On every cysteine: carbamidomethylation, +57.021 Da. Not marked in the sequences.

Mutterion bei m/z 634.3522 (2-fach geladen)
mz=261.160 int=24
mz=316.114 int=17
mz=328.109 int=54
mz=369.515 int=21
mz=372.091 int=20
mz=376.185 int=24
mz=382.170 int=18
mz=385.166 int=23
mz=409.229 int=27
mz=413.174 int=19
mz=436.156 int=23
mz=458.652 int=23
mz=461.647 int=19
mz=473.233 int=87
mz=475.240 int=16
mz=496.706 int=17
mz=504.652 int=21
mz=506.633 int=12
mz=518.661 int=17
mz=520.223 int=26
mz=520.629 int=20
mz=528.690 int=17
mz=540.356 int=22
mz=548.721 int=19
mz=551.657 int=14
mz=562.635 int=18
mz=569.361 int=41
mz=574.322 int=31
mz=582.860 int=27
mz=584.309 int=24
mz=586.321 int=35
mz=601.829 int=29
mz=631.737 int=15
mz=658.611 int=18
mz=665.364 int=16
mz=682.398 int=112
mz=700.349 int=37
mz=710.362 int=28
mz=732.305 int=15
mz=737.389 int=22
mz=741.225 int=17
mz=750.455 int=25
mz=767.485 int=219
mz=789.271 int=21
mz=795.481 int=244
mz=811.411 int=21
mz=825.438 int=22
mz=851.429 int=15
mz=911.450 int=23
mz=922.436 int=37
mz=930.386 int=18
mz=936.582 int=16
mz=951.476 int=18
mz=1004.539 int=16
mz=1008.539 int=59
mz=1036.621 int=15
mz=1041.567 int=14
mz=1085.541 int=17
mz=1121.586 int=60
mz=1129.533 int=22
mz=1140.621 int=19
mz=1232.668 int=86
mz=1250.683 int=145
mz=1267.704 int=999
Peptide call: ARIAGVNIPDNK - 0.98
Mods: none; Molecular formula: C54H94N18O17; Monoisotopic mass: 1266.7044 Da; Matched intensity: 58%; Bonds covered: 6 of 11; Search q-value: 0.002; Observed mass: 1266.690 Da
Annotated peaks: 261.160: y2, 376.185: y3, 473.233: y4, 586.321: y5, 665.364: b7-NH3, 682.398: b7, 700.349: y6, 767.485: a8, 795.481: b8, 1121.586: b11, 1267.704: parent

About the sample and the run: Protease for the digest: trypsin. The instrument was timsTOF Pro.